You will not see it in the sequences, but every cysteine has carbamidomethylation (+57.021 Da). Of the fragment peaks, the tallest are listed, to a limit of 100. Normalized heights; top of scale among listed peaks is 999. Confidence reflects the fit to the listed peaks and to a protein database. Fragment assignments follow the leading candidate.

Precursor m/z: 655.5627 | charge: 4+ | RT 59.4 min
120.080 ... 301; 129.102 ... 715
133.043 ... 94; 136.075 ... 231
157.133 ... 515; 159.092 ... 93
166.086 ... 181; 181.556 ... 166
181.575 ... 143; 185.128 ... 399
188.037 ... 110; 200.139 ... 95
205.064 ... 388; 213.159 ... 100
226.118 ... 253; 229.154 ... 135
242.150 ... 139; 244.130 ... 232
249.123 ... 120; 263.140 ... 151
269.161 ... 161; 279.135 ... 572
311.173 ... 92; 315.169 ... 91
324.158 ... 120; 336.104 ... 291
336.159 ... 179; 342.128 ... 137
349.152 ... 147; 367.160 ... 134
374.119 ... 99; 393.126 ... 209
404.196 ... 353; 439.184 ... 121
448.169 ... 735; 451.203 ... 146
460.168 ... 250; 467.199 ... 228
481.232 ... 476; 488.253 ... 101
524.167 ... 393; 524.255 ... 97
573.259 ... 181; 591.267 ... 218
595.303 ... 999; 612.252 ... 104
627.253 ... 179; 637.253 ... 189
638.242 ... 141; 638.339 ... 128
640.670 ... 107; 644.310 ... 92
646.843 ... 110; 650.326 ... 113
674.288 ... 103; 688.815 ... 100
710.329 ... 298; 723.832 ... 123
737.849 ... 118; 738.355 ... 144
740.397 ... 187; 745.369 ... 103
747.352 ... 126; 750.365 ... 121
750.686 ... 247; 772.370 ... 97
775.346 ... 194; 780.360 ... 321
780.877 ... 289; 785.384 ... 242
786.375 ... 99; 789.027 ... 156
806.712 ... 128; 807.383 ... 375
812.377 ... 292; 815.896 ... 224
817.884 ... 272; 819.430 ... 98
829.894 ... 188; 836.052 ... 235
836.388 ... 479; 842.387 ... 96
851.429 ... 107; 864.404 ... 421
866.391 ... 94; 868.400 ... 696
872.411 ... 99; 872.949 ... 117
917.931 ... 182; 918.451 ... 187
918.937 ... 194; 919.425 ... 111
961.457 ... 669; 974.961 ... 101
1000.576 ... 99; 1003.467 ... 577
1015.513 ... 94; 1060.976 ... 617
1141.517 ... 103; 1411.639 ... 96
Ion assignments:
595.303 → y4
710.329 → y5 +D
807.383 → y6 +P
404.196 → y6^2
864.404 → y7 +G
961.457 → y8 +P
481.232 → y8^2
737.849 → y12^2
817.884 → y13^2 +C
868.400 → y14^2 +T
917.931 → y15^2 +V
974.961 → y16^2 +N
1003.467 → y17^2 +G
1060.976 → y18^2 +D
812.377 → y21^3 +ADK
836.052 → y22^3 +A
185.128 → b2 +LA
785.384 → b8
573.259 → b11^2 +VTC
780.360 → b14^2 +ERE
829.894 → b15^2 +V
157.133 → a2
244.130 → internal-DK
315.169 → internal-ADK
367.160 → internal-PGPD
120.080 → imm(F)
133.043 → imm(C(cam))
738.355 → y12^2 M+1
836.388 → y22^3 M+1
Best match: LAADKDGNVTCEREVPGPDCRFL - 99%
PTMs: only the fixed ones; Chemical formula: C109H175N33O38S2; Calculated mass: 2618.2217 Da; Mass error: -0.0 ppm; Matched intensity: 45%; Bonds covered: 15 of 22; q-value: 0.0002; Protein match: Fascin (FSCN1, Q16658); Residues: 70-92; Precursor neutral mass: 2618.222 Da

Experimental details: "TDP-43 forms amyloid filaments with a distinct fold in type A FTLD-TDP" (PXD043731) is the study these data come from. The sample comes from Homo sapiens. The proteins had been digested by chymotrypsin. Instrument = Orbitrap Eclipse; fragmentation = HCD.